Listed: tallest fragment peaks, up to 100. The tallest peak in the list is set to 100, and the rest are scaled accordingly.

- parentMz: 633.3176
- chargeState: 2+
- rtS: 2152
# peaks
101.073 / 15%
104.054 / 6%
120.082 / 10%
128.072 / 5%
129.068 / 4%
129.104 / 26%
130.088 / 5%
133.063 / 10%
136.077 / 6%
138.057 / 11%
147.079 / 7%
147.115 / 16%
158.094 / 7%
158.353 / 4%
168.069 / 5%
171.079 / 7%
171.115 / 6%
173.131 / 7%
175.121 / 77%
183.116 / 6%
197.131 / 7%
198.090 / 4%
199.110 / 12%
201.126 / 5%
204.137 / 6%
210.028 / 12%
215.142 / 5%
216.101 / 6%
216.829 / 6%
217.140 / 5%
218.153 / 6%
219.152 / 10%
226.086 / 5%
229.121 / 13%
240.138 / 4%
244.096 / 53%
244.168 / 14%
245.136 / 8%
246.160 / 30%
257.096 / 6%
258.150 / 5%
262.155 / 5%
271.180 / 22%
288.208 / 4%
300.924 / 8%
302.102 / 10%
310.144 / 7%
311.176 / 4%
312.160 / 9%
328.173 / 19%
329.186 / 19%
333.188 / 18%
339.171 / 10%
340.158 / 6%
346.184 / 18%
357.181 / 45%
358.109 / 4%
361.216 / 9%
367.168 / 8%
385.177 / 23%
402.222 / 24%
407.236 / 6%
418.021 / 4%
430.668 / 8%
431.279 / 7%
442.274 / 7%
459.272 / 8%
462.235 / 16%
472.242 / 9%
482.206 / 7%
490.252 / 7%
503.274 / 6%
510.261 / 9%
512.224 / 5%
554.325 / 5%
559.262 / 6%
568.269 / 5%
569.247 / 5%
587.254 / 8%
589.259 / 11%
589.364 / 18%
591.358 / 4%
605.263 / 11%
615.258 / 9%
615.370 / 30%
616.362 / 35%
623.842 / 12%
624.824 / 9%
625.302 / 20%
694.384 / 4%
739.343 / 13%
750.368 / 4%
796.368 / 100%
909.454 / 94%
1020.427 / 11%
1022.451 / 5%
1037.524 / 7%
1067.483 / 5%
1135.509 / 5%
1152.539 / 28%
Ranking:
* IN[Deamidated]QLGNYEASR | firm, 99%
Share of listed intensity explained: 40%
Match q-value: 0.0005
Neutral mass: 1264.621 Da
Fragment matches:
796.368: y7
909.454: y8
175.121: y1
357.181: b3
1152.539: y10
625.302: y5
329.186: a3
333.188: y3
462.235: y4
101.073: Imm-Q
229.121: b2
739.343: y6
339.171: b3-H2O
510.261: b5-NH3
1037.524: y9
158.094: y1-NH3
136.077: Imm-Y
340.158: b3-NH3
201.126: a2
262.155: y2
1135.509: y10-NH3

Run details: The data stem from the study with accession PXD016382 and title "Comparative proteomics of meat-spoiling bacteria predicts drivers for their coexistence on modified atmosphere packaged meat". Enzymatic digestion was performed using trypsin. Peptides were fragmented with HCD and the spectra were recorded on Q Exactive HF-X.